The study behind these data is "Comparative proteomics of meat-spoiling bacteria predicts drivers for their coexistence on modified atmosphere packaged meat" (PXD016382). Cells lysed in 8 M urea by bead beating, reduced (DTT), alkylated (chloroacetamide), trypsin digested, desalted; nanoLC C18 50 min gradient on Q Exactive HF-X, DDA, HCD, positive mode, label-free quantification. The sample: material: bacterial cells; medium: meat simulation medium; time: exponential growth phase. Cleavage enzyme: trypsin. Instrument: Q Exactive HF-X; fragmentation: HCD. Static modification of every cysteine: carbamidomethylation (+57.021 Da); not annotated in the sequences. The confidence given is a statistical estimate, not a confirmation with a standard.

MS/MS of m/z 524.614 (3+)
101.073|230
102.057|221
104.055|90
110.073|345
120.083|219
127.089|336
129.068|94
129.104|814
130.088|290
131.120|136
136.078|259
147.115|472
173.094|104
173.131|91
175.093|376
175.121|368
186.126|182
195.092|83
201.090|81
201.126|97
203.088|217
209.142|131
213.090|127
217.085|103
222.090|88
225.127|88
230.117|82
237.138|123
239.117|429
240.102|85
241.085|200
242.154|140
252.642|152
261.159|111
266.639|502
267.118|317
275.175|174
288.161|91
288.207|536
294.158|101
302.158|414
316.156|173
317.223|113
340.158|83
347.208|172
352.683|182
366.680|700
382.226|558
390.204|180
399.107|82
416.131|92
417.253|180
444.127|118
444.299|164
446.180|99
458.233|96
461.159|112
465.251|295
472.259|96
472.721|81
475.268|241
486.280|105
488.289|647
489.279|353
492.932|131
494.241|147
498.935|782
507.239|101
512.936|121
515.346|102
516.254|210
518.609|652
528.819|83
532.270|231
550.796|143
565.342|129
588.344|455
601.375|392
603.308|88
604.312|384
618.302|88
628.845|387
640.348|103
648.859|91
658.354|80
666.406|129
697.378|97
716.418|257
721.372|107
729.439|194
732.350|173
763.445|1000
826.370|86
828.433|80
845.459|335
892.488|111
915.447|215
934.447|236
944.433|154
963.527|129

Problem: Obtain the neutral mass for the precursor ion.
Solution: The expression (m/z − 1.00728) × 3 evaluates to 1570.820 Da.

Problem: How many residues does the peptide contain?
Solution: The peptide is 13 residues long.

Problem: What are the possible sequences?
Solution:
#1 QEEEKAQQLAEIR, probability 99%

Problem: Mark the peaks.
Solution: parent-H2O^3 518.609, y4 488.289, y2 288.207, y5 601.375, y1 175.121, a1 101.073, immonium E 102.057, b2-NH3 241.085, y6 729.439, y3 417.253, y11-H2O^2 648.859, b7-NH3 826.370, b2-H2O 240.102, y9^2 528.819, a2 230.117
Probable second peptide in the scan: AMENSAGVLR [z=2] - b2 203.088, y4 444.299, b4 446.180, y7 716.418, y8 845.459